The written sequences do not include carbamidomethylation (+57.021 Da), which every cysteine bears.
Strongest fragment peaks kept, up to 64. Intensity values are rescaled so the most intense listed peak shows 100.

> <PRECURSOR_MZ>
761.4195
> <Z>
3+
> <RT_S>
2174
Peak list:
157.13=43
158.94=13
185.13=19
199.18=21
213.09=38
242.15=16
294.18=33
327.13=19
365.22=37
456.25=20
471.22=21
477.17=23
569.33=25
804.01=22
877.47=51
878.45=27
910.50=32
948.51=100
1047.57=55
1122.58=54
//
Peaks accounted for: 157.13 = a2, 185.13 = b2, 213.09 = internal-PD, 242.15 = b3, 294.18 = y2, 327.13 = internal-NPD, 365.22 = y3, 456.25 = b5, 569.33 = b6, 877.47 = y8, 910.50 = b9, 948.51 = y9, 1047.57 = y10, 1122.58 = b11
Best candidate: AIGVDLLNNPDLVANDAVIAFK
Assignment confidence: 0.99
Intensity explained: 81%
Backbone bonds with an ion: 11 of 21
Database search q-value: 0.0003
Measured neutral mass: 2281.237 Da

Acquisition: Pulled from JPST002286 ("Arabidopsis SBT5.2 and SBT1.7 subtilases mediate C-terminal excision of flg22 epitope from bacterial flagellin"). Conditions of this sample: organism: Arabidopsis thaliana; strain: Columbia; material: native 2D gel piece of submerged culture medium; genotype: wild type; medium: B5 liquid medium with 1% sucrose; extract: in-gel Lys-C/trypsin digest. Proteolytic enzyme: trypsin. For these measurements the instrument was Q Exactive and fragmentation was done by HCD.